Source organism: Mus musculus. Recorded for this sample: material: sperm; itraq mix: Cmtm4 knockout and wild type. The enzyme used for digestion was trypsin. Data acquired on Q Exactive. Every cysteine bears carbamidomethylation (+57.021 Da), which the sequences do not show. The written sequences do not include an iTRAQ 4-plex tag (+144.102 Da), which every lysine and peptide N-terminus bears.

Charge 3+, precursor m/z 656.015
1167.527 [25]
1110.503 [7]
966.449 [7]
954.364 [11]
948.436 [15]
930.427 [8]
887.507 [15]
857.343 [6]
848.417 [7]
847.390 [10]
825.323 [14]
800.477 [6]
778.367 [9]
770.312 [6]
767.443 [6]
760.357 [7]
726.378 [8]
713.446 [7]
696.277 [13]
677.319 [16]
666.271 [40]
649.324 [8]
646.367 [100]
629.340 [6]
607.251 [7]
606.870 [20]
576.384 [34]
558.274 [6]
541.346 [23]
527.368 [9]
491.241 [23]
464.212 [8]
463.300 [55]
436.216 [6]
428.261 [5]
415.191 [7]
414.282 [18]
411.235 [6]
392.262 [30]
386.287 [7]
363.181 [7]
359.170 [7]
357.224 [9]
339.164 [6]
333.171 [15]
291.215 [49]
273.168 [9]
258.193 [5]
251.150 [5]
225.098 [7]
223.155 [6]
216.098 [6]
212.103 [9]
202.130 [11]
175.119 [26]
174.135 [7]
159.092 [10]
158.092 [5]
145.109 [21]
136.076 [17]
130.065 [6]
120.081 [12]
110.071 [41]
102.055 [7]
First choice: QSMWTSTISSHLATK
Conf.: almost certain
Next best: none
Modifications: only the fixed ones
Calculated monoisotopic mass: 1965.0233 Da
Intensity explained: 41%
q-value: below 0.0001
From protein: Dihydropteridine reductase (Qdpr, Q8BVI4)
Protein positions: 107-121
Neutral mass: 1965.023 Da
Residues the ladder does not order: S2-M3, S6-T7
Fragment assignments:
ion	m/z
y1 +K	291.215
y2 +T	392.262
y3 +A	463.300
y4 +L	576.384
y5 +H	713.446
y5++	357.224
y6 +S	800.477
y7 +S	887.507
b1 +Q	273.168
b3 +SM	491.241
b4 +W	677.319
b5 +T	778.367
b7 +ST	966.449
b5-H2O	760.357
b6-H2O	847.390
b7-H2O	948.436
a4	649.324
imm. H	110.071
imm. W	159.092
intact tag	145.109